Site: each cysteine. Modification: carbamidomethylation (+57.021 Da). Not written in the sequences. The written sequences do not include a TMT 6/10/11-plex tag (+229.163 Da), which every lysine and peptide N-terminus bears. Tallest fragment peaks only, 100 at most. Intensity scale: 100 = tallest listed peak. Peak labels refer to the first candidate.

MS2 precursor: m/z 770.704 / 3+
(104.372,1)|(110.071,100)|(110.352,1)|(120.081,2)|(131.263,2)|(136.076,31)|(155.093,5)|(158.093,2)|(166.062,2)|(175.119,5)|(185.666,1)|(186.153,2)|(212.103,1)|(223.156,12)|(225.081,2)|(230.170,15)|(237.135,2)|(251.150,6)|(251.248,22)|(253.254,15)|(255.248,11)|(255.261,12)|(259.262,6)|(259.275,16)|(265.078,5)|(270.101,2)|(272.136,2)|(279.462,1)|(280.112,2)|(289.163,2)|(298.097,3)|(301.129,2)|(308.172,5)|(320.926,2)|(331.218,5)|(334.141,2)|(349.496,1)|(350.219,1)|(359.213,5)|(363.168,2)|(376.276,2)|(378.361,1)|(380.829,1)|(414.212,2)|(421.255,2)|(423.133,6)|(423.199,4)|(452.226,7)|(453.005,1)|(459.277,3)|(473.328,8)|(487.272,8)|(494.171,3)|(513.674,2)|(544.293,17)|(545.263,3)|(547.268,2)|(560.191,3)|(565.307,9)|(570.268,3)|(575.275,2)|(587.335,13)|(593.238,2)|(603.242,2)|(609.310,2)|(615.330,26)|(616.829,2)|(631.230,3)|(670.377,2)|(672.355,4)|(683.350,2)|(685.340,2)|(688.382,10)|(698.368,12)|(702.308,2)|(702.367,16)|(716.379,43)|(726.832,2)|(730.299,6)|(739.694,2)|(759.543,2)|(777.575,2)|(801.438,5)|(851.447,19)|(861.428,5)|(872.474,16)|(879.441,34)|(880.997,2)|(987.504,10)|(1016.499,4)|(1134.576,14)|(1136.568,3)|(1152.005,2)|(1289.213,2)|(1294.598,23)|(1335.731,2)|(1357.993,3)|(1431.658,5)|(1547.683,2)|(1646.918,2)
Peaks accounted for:
immonium H 110.071
b5 716.379
b6 879.441
immonium Y 136.076
b4 615.330
y10 1294.598
a6 851.447
b3 544.293
y7 872.474
y5 702.367
intact tag 230.170
y9 1134.576
a4 587.335
internal-HI-CO 223.156
b5-H2O 698.368
y8 987.504
a5 688.382
y4 565.307
b2 487.272
y3 452.226
internal-HI 251.150
internal-CFD 423.133
y1 175.119
internal-AVH 308.172
b1 359.213
y6 801.438
b6-H2O 861.428
y11 1431.658
a1 331.218
internal-DAVH 423.199
b7 1016.499
internal-CFDA 494.171
internal-HC 298.097
internal-HCFD 560.191
a2 459.277
internal-FDA 334.141
y2 289.163
y5-NH3 685.340
internal-YH 301.129
internal-AVHI 421.255
y2-NH3 272.136
internal-HIY 414.212
y1-NH3 158.093
immonium F 120.081
internal-VH 237.135
internal-HC-CO 270.101
internal-VHI 350.219
Ranked matches:
1) EQGATYHCFDAVHIYNR (confidence 0.99)
Formula: C99[13C]4H149N28[15N]O30S
Monoisotopic mass: 2309.0850 Da
Backbone bonds with an ion: 16 of 16
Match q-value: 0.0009

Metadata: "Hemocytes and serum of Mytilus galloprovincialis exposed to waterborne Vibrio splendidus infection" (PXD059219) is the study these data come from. The sample is from Mytilus galloprovincialis. Conditions of this sample: run type: fraction series; material: hemocytes; tmt mix: 5 control and 5 Vibrio splendidus infected pools; fraction: high pH fraction 4. The peptides result from digestion with trypsin. The mass spectrometer was LTQ Orbitrap Elite.